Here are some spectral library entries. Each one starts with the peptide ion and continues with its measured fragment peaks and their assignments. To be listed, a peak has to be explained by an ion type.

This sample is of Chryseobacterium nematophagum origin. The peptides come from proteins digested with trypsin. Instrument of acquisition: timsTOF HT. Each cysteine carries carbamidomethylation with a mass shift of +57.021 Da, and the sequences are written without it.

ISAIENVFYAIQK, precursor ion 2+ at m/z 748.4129
272.158 7 b3
275.170 8 y2
357.250 16 a4
382.179 8 int. FYA
385.244 11 b4
388.258 10 y3
401.205 8 int. SAIE
428.210 7 int. AIEN
459.293 17 y4
514.279 7 b5
622.356 31 y5
691.866 9 y12 2+
710.379 9 b7-NH3
727.404 10 b7
769.426 100 y6
868.497 23 y7
982.534 60 y8
1093.549 13 y9-H2O
1111.578 79 y9
1224.662 27 y10
1295.716 15 y11
Match confidence: 0.99

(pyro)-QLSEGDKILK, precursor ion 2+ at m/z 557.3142
312.158 10 b3
414.237 10 int. GDKI
501.374 3 y4
548.310 5 precursor-H2O 2+
548.798 3 precursor-NH3 2+
613.248 6 b6
616.403 6 y5
673.424 69 y6
723.332 5 b7-H2O
741.347 7 b7
784.460 15 y7-H2O
802.469 26 y7
826.431 9 a8
836.418 6 b8-H2O
854.432 30 b8
889.500 26 y8
939.522 4 a9
967.516 9 b9
1113.618 100 precursor
Match confidence: 0.99